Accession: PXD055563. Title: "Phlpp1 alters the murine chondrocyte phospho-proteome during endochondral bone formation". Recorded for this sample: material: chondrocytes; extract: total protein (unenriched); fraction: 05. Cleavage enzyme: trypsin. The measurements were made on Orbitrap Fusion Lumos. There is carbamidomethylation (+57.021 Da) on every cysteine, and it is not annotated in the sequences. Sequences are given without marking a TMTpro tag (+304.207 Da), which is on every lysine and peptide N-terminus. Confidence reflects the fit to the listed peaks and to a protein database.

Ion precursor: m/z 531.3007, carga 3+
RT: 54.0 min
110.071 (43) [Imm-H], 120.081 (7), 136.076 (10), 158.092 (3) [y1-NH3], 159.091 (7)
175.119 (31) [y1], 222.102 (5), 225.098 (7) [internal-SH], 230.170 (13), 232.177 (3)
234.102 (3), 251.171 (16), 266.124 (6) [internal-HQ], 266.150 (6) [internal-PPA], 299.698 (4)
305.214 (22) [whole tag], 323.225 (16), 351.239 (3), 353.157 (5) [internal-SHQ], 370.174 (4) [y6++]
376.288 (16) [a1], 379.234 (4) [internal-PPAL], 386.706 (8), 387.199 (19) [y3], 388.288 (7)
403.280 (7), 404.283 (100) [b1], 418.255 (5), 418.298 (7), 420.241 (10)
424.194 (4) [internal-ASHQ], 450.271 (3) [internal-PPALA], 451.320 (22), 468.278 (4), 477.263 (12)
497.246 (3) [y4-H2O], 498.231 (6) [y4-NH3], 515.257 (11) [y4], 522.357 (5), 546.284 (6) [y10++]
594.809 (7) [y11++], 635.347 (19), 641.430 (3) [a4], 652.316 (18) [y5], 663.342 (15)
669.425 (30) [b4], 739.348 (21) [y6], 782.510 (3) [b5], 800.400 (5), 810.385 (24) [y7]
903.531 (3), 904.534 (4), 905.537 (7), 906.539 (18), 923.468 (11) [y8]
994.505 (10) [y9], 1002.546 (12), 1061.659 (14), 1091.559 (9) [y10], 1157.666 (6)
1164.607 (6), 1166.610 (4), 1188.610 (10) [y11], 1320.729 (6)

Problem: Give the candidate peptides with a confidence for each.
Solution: VPPALASHQPDR [0.99]

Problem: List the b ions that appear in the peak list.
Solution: b1, b4 and b5.

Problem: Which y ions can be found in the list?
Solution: y1, y3, y4, y5, y6, y7, y8, y9, y10 and y11.